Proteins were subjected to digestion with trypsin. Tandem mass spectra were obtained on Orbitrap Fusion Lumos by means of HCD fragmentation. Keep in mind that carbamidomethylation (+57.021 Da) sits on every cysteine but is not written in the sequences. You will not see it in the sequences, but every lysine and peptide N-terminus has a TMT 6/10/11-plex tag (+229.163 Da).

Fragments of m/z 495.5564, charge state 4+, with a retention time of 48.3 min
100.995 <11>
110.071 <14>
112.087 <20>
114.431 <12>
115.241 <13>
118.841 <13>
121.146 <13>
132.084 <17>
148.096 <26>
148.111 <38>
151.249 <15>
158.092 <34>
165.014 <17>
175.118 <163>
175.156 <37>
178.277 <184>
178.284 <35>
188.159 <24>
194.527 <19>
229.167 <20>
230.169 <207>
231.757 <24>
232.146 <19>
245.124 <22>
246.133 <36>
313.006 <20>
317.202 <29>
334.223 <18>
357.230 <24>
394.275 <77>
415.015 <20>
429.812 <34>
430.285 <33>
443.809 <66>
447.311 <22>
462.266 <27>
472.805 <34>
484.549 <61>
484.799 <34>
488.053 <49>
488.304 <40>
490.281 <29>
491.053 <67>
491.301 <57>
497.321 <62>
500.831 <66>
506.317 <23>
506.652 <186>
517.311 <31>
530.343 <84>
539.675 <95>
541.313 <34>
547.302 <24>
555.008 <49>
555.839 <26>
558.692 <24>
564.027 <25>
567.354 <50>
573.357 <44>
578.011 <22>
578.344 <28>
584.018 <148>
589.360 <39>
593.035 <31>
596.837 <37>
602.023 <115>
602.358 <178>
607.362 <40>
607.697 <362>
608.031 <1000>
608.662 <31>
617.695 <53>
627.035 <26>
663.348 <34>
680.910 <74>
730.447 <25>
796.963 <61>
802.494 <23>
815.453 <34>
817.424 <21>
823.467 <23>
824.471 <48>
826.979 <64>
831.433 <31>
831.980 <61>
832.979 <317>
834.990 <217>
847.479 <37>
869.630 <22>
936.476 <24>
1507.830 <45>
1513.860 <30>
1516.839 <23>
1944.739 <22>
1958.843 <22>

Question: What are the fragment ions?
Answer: intact tag 230.17, b7^3 506.65, y1 175.12, b8^3 539.68, b3^2 394.28, p-18^4 491.05, b4^2 443.81, b5^2 500.83, p-17^4 491.30, y10^3 555.01, b9^3 573.36, y8^2 596.84, y1-17 158.09, b2 430.29, y9^3 517.31, y6^2 490.28, b1 317.20, y4 462.27, y7^2 547.30, y5-17 802.49, y2-17 245.12, R-17 immonium 112.09

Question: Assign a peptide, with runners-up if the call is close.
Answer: SLKVNCKVTSR (0.99)

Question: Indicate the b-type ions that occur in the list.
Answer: b1, b2, b3, b4, b5, b7, b8 and b9.

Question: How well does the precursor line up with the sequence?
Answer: The calculated value is m/z 495.5564, and the resulting error is -0.1 ppm.

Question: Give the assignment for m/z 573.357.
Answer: The ion observed at m/z 573.357 is b9^3. It represents the first 9 residues (SLKVNCKVT), charge 3+.